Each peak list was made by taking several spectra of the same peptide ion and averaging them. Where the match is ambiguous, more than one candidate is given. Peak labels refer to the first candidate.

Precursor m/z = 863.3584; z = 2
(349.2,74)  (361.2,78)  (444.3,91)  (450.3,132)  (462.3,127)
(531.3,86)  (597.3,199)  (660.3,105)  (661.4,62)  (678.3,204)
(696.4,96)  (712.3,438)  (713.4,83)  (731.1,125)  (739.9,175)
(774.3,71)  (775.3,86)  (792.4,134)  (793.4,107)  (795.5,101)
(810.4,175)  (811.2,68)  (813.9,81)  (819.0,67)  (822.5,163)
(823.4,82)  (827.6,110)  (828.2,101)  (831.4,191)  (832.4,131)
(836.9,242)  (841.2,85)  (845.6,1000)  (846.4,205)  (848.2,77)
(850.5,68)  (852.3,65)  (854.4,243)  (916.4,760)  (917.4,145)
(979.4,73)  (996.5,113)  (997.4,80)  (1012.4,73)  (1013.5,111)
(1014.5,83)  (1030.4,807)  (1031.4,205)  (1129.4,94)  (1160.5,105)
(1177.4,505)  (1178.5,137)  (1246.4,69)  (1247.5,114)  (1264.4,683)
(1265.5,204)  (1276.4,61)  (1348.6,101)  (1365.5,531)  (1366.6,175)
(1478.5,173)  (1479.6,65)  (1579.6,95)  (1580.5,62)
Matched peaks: y(3) +SDK (349.2); y(4) +T (450.3); y(5) +M(+15.99) (597.3); y(6) +D (712.3); y(8) +GF (916.4); y(9) +N (1030.4); y(10) +F (1177.4); y(11) +S (1264.4); y(12) +T (1365.5); y(13) +L (1478.5); y(13)(2+) (739.9); b(3) +SC(+57.02)L (361.2); b(4) +T (462.3); b(6) +SF (696.4); b(7) +N (810.4); b(10) +GFD (1129.4); b(11) +M(+15.99) (1276.4); b(14) +TSD (1579.6); y(9)-18 (1012.4); y(10)-17 (1160.5); y(11)-18 (1246.4); y(11)-17 (1247.5); y(12)-17 (1348.6); b(4)-18 (444.3); b(5)-18 (531.3); b(6)-18 (678.3); b(7)-18 (792.4); b(8)-17 (850.5); b(9)-18 (996.5); prec-18(2+) (854.4); y(6) iso1 (713.4); y(8) iso1 (917.4); y(9) iso1 (1031.4); y(10) iso1 (1178.5); y(11) iso1 (1265.5); y(12) iso1 (1366.6); y(13) iso1 (1479.6); b(14) iso1 (1580.5)
Interpretation: SC(+57.02)LTSFNGFDM(+15.99)TSDK - firm, 99%
Molecular formula: C71H108N18O28S2; Bond coverage: 11 of 14; Taxon: Schizosaccharomyces pombe

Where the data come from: The sample was prepared from Schizosaccharomyces pombe. These are CID spectra. MS2 resolution: low (0.5 m/z tolerance).